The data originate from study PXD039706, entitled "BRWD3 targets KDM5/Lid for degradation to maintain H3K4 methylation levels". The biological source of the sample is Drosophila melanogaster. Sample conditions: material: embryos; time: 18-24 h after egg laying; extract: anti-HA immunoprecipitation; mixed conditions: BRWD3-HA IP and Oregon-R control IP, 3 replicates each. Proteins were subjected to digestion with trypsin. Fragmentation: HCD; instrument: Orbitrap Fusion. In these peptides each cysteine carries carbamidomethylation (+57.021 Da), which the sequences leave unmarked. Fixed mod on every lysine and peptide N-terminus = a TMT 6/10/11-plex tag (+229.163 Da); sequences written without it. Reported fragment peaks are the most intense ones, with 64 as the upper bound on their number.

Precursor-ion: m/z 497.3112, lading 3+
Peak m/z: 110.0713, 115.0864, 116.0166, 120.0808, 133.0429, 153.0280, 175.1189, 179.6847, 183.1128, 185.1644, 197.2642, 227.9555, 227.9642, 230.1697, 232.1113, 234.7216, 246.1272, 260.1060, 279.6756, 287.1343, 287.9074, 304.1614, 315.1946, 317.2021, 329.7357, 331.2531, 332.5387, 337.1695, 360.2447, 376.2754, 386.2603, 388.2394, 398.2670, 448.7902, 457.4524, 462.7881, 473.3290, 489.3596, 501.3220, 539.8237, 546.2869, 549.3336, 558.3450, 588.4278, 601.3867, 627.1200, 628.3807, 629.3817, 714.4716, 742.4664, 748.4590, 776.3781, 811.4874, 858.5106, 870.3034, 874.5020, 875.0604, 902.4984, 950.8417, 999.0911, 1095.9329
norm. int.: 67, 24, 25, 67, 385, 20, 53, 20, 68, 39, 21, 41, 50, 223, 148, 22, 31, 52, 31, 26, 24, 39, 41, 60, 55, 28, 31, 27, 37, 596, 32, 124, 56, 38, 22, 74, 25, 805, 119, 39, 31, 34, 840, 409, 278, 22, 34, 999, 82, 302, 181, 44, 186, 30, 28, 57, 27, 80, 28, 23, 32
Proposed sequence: SALGALCVIK
Probability: 99%
Other contenders: -
Intensity explained: 78% | Protein match: Myosin heavy chain 95F (jar, Q01989) | Location: 791-800 | Observed mass: 1488.912 Da | Order not fixed by the main ion series: none
Assigned peaks:
629.3817 b5
558.3450 b4
489.3596 y2
376.2754 y1
588.4278 y3
133.0429 immonium C(cam)
742.4664 b6
601.3867 a5
230.1697 intact tag
748.4590 y4
232.1113 int. CV-28
388.2394 b2
501.3220 b3
714.4716 a6
902.4984 b7
317.2021 b1
874.5020 a7
260.1060 int. CV
360.2447 a2
473.3290 a3